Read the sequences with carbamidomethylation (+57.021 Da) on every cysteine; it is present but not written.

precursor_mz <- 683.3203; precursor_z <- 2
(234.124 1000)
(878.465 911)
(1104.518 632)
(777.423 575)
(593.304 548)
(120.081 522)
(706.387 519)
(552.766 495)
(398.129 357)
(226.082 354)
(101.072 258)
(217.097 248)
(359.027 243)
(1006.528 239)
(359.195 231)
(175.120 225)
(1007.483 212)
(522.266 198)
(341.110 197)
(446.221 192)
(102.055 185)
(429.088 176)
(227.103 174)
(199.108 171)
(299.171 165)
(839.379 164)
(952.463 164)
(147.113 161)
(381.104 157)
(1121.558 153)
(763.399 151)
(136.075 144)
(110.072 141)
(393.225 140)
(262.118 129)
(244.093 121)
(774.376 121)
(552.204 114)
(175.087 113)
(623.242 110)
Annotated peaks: 175.120 -> y1 +R; 393.225 -> y3 +AF; 522.266 -> y4 +E; 593.304 -> y5 +A; 706.387 -> y6 +L; 777.423 -> y7 +A; 878.465 -> y8 +T; 1006.528 -> y10 +GA; 1121.558 -> y11 +D; 244.093 -> b2 +EN; 552.766 -> y11-NH3^2; 226.082 -> b2-H2O; 341.110 -> b3-H2O; 398.129 -> b4-H2O; 102.055 -> a1; 120.081 -> immonium F
Assignment: ENDGATALAEAFR with an M+1 precursor
Reliability: 90%
Modified residues: none | Formula: C57H89N17O22 | Theoretical neutral mass: 1363.6368 Da | Cleavages seen: 9 of 12 | Taxon: Homo sapiens | Measured neutral mass: 1364.626 Da (M+1 peak)

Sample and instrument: Taxonomy: Homo sapiens. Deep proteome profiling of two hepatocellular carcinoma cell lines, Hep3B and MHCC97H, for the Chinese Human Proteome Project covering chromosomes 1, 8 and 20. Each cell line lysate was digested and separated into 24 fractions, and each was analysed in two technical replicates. Experimental condition: run type: fraction series; strain: Hep3B; material: cells; health: hepatocellular carcinoma; method: Q Exactive, data-dependent LC-MS/MS; fraction: fraction 1. The data were collected using HCD fragmentation.